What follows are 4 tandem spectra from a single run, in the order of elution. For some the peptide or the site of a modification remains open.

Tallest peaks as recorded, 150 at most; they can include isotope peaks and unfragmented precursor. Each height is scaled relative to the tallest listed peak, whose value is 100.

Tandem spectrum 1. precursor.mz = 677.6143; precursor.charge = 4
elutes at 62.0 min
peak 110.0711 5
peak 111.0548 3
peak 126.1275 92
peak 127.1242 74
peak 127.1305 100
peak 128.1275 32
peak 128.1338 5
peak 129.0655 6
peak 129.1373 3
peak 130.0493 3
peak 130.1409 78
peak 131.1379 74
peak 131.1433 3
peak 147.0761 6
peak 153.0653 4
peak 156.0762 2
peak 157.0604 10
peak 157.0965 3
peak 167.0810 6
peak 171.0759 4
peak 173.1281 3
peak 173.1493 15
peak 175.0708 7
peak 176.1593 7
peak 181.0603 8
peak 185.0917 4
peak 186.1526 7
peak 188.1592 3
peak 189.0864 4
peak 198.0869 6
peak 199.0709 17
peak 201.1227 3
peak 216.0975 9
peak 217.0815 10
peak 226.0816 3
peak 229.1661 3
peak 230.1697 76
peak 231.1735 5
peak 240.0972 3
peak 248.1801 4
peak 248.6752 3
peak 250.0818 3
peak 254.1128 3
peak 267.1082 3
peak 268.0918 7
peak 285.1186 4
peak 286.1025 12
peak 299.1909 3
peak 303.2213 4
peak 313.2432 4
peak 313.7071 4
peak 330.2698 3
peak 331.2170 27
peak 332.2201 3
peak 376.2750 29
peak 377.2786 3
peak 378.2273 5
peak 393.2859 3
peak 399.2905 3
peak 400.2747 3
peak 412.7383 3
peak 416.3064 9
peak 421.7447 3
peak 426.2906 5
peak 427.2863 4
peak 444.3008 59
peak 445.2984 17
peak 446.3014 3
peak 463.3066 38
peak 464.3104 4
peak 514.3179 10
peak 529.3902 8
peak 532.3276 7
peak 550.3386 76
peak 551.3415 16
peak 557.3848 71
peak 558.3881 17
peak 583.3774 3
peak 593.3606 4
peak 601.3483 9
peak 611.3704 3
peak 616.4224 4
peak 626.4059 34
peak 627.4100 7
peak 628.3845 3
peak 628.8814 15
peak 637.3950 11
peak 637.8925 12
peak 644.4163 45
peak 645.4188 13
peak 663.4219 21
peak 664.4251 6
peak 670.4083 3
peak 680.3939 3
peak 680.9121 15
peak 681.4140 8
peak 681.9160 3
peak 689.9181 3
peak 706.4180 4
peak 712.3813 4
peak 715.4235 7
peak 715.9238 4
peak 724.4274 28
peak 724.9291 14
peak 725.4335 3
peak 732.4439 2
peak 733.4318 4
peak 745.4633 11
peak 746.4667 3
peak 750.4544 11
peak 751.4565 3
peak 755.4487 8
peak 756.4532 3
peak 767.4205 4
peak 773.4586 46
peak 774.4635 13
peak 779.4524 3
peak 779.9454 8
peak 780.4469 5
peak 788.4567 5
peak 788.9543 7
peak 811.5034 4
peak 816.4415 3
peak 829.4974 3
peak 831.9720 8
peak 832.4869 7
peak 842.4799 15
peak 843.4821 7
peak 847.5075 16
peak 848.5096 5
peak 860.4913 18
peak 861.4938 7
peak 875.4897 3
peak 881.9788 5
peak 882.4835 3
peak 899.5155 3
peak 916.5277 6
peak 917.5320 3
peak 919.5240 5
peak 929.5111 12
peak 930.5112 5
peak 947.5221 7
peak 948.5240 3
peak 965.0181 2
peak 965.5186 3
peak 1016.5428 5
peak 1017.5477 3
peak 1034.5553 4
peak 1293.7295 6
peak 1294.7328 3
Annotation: y1 376.2750 | y2 463.3066 | y3 550.3386 | y4 663.4219 | y5 750.4544 | y6 847.5075 | b1 331.2170 | b2 444.3008 | b3 557.3848 | b4 644.4163 | b5 773.4586 | b6 860.4913 | b7 947.5221 | b8 1034.5553 | y2-H2O 445.2984 | y3-H2O 532.3276 | y5-H2O 732.4439 | y5-NH3 733.4318 | y6-H2O 829.4974 | y7-H3PO4 916.5277 | y8-H3PO4(2+) 637.3950 | y9-H3PO4(2+) 680.9121 | y10-H3PO4(2+) 724.4274 | y11-H3PO4(2+) 788.4567 | y12-H3PO4(2+) 831.9720 | y13-H3PO4(2+) 875.4897 | b2-H2O 426.2906 | b4-H2O 626.4059 | b5-H2O 755.4487 | b6-H2O 842.4799 | b7-H2O 929.5111 | b8-H2O 1016.5428 | b13-H3PO4(2+) 881.9788 | a1 303.2213 | a2 416.3064 | a3 529.3902 | a4 616.4224 | a5 745.4633 | a7 919.5240 | int SS-CO 147.0761 | int SS-H2O 157.0604 | int PS-CO 157.0965 | int PS-H2O 167.0810 | int LS-CO 173.1281 | int SS 175.0708 | int PS 185.0917 | int SE-CO 189.0864 | int SQ-H2O 198.0869 | int SE-H2O 199.0709 | int LS 201.1227 | int SQ 216.0975 | int SE 217.0815 | tag ion 230.1697 | tag reporter 126.1275 | tag reporter 127.1242 | tag reporter 127.1305 | tag reporter 128.1275 | tag reporter 128.1338 | tag reporter 129.1373 | tag reporter 130.1409 | tag reporter 131.1379 | tag reporter 131.1433 | tag ion iso1 231.1735 | b1 iso1 332.2201 | y1 iso1 377.2786 | y2-H2O iso1 446.3014 | y2 iso1 464.3104 | y3 iso1 551.3415 | b3 iso1 558.3881 | b4-H2O iso1 627.4100 | y8-H3PO4(2+) iso1 637.8925 | b4 iso1 645.4188 | y4 iso1 664.4251 | y9-H3PO4(2+) iso1 681.4140 | y9-H3PO4(2+) iso2 681.9160 | y10-H3PO4(2+) iso1 724.9291 | y10-H3PO4(2+) iso2 725.4335 | a5 iso1 746.4667 | y5 iso1 751.4565 | b5-H2O iso1 756.4532 | b5 iso1 774.4635 | y11-H3PO4(2+) iso1 788.9543 | b6-H2O iso1 843.4821 | y6 iso1 848.5096 | b6 iso1 861.4938 | b13-H3PO4(2+) iso1 882.4835 | y7-H3PO4 iso1 917.5320 | b7-H2O iso1 930.5112 | b7 iso1 948.5240 | b8-H2O iso1 1017.5477
Sequences that fit:
#1 (tmt)-TLLSESSSQSSK(tmt)S(ph)PSLSSK(tmt) [98%]
PTMs: a TMT 6/10/11-plex tag on the N-terminus, a TMT 6/10/11-plex tag on K12, phosphorylation on S13 and a TMT 6/10/11-plex tag on K19
Mass error: -0.6 ppm
Taxon: Homo sapiens
Precursor neutral mass: 2706.428 Da
Residues the ladder does not order: Q9-S13

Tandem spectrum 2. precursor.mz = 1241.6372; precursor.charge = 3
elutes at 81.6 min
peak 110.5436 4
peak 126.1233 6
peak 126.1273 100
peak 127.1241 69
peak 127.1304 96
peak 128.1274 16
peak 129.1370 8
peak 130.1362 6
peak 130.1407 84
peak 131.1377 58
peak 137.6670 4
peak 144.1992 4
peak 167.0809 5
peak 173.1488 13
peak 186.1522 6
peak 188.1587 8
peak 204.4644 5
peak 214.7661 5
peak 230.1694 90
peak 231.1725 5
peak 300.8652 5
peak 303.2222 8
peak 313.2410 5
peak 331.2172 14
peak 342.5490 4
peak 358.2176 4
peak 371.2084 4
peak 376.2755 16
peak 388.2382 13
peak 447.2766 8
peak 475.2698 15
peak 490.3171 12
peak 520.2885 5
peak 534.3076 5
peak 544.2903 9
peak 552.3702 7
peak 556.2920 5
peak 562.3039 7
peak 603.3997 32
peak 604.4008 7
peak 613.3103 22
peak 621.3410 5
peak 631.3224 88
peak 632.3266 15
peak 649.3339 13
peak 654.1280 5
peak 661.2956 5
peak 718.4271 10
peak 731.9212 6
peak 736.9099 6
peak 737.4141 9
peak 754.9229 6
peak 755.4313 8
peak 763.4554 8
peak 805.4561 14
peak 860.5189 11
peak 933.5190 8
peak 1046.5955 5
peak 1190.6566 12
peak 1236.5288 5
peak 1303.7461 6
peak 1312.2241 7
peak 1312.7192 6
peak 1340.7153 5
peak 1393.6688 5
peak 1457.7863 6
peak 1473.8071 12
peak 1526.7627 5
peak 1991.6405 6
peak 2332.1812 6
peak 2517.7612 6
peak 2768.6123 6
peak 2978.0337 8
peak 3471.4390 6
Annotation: y1 376.2755 | y2 490.3171 | y3 603.3997 | y4 718.4271 | y5 805.4561 | y6 933.5190 | y7 1046.5955 | y9 1190.6566 | y10 1303.7461 | b1 331.2172 | b2 388.2382 | b3 475.2698 | b4 562.3039 | b5 649.3339 | b12(2+) 754.9229 | b4-H2O 544.2903 | b5-H2O 631.3224 | a1 303.2222 | a3 447.2766 | a4 534.3076 | a5 621.3410 | int PPK(tmt) 552.3702 | tag ion 230.1694 | tag reporter 126.1233 | tag reporter 126.1273 | tag reporter 127.1241 | tag reporter 127.1304 | tag reporter 128.1274 | tag reporter 129.1370 | tag reporter 130.1362 | tag reporter 130.1407 | tag reporter 131.1377 | tag ion iso1 231.1725 | y3 iso1 604.4008 | b5-H2O iso1 632.3266 | b12(2+) iso1 755.4313
Sequences that fit:
#1 (tmt)-TGSSSPPGGPPK(tmt)PGSQLDS(ph)M(ox)LGSLQSDLNK(tmt) [55%]
#2 (tmt)-TGSSSPPGGPPK(tmt)PGS(ph)QLDSM(ox)LGSLQSDLNK(tmt) [45%]
The fragments leave the site open.
Taxon: Homo sapiens
Precursor neutral mass: 3721.890 Da

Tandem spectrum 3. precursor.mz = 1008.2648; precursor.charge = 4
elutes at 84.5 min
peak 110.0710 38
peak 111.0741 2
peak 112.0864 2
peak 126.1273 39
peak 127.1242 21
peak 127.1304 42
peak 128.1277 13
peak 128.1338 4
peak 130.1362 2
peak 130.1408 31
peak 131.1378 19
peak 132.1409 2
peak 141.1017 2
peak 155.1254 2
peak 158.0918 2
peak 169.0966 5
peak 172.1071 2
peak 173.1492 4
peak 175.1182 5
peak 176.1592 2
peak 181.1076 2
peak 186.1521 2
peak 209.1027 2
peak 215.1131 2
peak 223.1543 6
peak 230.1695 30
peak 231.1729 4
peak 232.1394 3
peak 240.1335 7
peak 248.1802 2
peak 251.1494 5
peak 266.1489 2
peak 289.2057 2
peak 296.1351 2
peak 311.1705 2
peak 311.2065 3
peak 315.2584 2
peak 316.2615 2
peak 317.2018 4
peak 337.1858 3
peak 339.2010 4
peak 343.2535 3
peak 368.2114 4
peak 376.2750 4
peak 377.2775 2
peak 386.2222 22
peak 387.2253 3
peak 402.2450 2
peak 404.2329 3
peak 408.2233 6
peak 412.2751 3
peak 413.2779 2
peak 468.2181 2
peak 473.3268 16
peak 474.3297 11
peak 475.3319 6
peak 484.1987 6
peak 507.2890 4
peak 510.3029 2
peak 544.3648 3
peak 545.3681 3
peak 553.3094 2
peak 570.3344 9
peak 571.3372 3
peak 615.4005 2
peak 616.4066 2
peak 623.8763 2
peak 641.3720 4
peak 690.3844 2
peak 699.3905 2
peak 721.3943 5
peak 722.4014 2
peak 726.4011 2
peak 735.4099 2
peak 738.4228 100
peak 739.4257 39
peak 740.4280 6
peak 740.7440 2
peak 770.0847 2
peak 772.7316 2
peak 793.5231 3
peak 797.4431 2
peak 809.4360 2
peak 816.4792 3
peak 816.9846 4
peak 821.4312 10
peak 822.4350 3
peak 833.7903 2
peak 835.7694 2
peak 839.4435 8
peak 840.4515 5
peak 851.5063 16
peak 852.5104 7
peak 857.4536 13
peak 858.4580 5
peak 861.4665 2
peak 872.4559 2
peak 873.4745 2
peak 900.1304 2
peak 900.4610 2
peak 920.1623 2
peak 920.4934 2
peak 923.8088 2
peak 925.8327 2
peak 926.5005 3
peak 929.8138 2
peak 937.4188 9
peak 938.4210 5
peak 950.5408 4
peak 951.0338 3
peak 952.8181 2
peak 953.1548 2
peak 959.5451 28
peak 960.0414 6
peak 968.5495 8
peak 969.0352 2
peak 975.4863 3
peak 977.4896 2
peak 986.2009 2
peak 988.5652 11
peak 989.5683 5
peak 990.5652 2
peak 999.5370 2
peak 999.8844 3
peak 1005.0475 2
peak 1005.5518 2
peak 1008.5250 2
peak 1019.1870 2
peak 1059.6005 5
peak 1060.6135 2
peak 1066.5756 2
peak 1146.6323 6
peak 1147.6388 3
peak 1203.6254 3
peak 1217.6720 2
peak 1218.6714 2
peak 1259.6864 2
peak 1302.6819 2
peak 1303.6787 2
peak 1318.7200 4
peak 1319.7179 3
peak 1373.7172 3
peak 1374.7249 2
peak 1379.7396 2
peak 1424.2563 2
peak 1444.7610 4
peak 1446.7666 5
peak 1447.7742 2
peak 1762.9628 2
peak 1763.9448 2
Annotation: y1 175.1182 | y2 232.1394 | y4 402.2450 | y6 570.3344 | y7 641.3720 | y8 738.4228 | y9 851.5063 | y10 988.5652 | y11 1059.6005 | y12 1146.6323 | y13 1217.6720 | y14 1318.7200 | y15 1446.7666 | b1 317.2018 | b2 484.1987 | b6 937.4188 | y1-NH3 158.0918 | y2-NH3 215.1131 | y6-NH3 553.3094 | y8-NH3 721.3943 | b2-H3PO4 386.2222 | b6-H3PO4 839.4435 | a1 289.2057 | int PA-CO 141.1017 | int PA 169.0966 | int AH-CO 181.1076 | int AH 209.1027 | int HL-CO 223.1543 | int APA 240.1335 | int HL 251.1494 | int PAP 266.1489 | int SAH 296.1351 | int APAA 311.1705 | int PAPA 337.1858 | int PQL 339.2010 | int PAPAA 408.2233 | int PAPAAV 507.2890 | imm. H 110.0710 | imm. R-NH3 112.0864 | tag ion 230.1695 | tag reporter 126.1273 | tag reporter 127.1242 | tag reporter 127.1304 | tag reporter 128.1277 | tag reporter 128.1338 | tag reporter 130.1362 | tag reporter 130.1408 | tag reporter 131.1378 | imm. H iso1 111.0741 | tag reporter iso1 132.1409 | tag ion iso1 231.1729 | b2-H3PO4 iso1 387.2253 | y6 iso1 571.3372 | y8-NH3 iso1 722.4014 | y8 iso1 739.4257 | y8 iso2 740.4280 | b6-H3PO4 iso1 840.4515 | y9 iso1 852.5104 | b6 iso1 938.4210 | y10 iso1 989.5683 | y10 iso2 990.5652 | y12 iso1 1147.6388 | y13 iso1 1218.6714 | y14 iso1 1319.7179 | y15 iso1 1447.7742
Sequences that fit:
#1 (tmt)-SS(ph)PQLDPLRK(tmt)S(ph)PTMEQAVQTASAHLPAPAAVGR [80%]
#2 (tmt)-SS(ph)PQLDPLRK(tmt)SPT(ph)MEQAVQTASAHLPAPAAVGR [15%]
The fragments leave the site open.
Taxon: Homo sapiens
Precursor neutral mass: 4029.030 Da

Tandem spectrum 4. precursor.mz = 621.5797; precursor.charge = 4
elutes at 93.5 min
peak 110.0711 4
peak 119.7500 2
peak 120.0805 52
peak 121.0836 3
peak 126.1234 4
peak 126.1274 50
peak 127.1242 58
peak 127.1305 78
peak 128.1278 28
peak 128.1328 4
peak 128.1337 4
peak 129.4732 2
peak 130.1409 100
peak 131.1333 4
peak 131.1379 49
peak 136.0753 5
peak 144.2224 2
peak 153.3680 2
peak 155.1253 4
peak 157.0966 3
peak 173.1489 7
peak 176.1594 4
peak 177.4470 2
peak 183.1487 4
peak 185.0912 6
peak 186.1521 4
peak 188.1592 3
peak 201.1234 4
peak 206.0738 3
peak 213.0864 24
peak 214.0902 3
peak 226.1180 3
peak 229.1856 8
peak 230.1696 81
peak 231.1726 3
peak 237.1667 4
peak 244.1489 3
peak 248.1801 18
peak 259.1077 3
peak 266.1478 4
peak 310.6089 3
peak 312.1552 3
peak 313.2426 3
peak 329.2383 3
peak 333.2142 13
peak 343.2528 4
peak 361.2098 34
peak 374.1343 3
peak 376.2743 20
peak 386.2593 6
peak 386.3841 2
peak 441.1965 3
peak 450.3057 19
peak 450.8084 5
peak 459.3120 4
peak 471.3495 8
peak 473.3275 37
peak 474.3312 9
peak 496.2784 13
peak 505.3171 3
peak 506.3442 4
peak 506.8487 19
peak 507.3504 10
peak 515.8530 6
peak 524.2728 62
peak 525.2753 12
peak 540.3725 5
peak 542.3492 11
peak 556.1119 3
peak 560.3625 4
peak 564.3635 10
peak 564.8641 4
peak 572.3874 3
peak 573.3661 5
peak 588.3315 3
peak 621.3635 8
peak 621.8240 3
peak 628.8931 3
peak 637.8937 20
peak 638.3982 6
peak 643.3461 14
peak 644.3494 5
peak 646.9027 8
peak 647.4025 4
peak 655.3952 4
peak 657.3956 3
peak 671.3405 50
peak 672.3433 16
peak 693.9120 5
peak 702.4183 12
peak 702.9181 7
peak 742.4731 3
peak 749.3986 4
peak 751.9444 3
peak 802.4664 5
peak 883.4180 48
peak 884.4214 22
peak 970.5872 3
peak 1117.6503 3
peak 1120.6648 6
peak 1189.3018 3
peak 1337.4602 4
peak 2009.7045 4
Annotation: y1 376.2743 | y2 473.3275 | y2(2+) 237.1667 | b1 361.2098 | b2 524.2728 | b3 671.3405 | b5 883.4180 | y3-H3PO4 542.3492 | y3-NH3(2+) 312.1552 | y4-H3PO4(2+) 450.3057 | y5-H3PO4(2+) 506.8487 | y6-H3PO4(2+) 564.3635 | y7-H3PO4(2+) 637.8937 | y8-H3PO4(2+) 702.4183 | y9-H3PO4(2+) 751.9444 | a1 333.2142 | a2 496.2784 | a3 643.3461 | int PD-CO 185.0912 | int PD 213.0864 | int PDVE 441.1965 | int IK(tmt) 471.3495 | imm. F 120.0805 | imm. Y 136.0753 | tag ion 230.1696 | tag reporter 126.1234 | tag reporter 126.1274 | tag reporter 127.1242 | tag reporter 127.1305 | tag reporter 128.1278 | tag reporter 128.1328 | tag reporter 128.1337 | tag reporter 130.1409 | tag reporter 131.1333 | tag reporter 131.1379 | imm. F iso1 121.0836 | int PD iso1 214.0902 | tag ion iso1 231.1726 | y4-H3PO4(2+) iso1 450.8084 | y2 iso1 474.3312 | y5-H3PO4(2+) iso1 507.3504 | b2 iso1 525.2753 | y6-H3PO4(2+) iso1 564.8641 | y7-H3PO4(2+) iso1 638.3982 | a3 iso1 644.3494 | b3 iso1 672.3433 | y8-H3PO4(2+) iso1 702.9181 | b5 iso1 884.4214
Sequences that fit:
#1 (tmt)-MYFPDVEFDIK(tmt)S(ph)PK(tmt) [99%]
PTMs: a TMT 6/10/11-plex tag on the N-terminus, a TMT 6/10/11-plex tag on K11, phosphorylation on S12 and a TMT 6/10/11-plex tag on K14
Mass error: +2.8 ppm
Taxon: Homo sapiens
Precursor neutral mass: 2482.290 Da
Residues the ladder does not order: P4-D5, V6-S12

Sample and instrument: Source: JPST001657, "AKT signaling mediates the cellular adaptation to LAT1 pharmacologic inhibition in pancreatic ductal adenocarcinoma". Derived from Homo sapiens. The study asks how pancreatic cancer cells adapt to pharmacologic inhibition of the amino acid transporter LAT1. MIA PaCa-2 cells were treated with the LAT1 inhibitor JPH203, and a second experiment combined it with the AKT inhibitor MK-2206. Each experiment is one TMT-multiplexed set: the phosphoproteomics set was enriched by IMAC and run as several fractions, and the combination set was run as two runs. The protein sample was treated with trypsin for digestion. For these measurements the instrument was Q Exactive.